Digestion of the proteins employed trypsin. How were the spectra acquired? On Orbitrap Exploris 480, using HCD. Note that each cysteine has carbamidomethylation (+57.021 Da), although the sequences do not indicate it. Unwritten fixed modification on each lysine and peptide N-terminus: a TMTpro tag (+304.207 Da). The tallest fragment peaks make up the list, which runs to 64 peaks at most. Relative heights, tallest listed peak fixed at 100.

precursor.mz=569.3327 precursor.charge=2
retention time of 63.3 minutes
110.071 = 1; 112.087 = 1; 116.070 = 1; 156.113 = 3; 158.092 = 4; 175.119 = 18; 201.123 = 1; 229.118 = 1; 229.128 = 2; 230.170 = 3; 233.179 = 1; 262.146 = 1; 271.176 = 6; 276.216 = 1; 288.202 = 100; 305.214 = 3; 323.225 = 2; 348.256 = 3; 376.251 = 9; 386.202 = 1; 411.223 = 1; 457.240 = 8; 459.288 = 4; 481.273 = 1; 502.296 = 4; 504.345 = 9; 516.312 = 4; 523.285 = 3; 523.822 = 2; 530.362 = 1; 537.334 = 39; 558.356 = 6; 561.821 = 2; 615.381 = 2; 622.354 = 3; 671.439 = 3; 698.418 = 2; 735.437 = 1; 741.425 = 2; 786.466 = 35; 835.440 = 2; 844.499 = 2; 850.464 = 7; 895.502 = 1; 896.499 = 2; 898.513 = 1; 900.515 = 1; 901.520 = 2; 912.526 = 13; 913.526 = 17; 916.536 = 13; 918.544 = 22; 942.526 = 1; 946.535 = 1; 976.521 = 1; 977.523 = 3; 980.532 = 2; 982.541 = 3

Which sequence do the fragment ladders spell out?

Neutral precursor mass: 1136.651 Da, from m/z 569.3327 at charge 2+.

y series, read from the C-terminus, beginning at water plus a proton (19.018):
y1 175.119: +156.101 = R
y2 288.202: +113.083 = L/I
y4 516.312: +228.110 = a gap that fits D + L/I, or E + V, or M + P (order open)
y5 615.381: +99.069 = V
Last y ion to MH+: 522.28 = a gap that fits A + M(+15.99), or M + S, after taking off the terminal +304.21 (order open)

Series: b; read from: N-terminus; start: a proton (1.007):
b1 376.251: +375.244 = A with the terminal +304.21
b2 523.285: +147.034 = M(+15.99)
b3 622.354: +99.069 = V
b4 735.437: +113.083 = L/I
b5 850.464: +115.027 = D
Last b ion to MH+ minus water: 269.18 = a gap that fits L/I + R (order open)

The match is AM[+15.9949]VLDLR (calculated mass 1136.655 Da). Caveat: nothing in these steps tells L from I.

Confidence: 0.99
Marked peaks: immonium R-NH3 (112.087), y1-NH3 (158.092), y1 (175.119), int. LD-CO (201.123), int. LD (229.118), y2-NH3 (271.176), y2 (288.202), whole tag (305.214), a1 (348.256), b1 (376.251), y3-NH3 (386.202), b2-CH4SO (459.288), y4 (516.312), b2 (523.285), p-CH4SO^2 (537.334), b3-CH4SO (558.356), y5 (615.381), b3 (622.354), b4-CH4SO (671.439), y6-CH4SO (698.418), b4 (735.437), b5-CH4SO (786.466), b5 (850.464)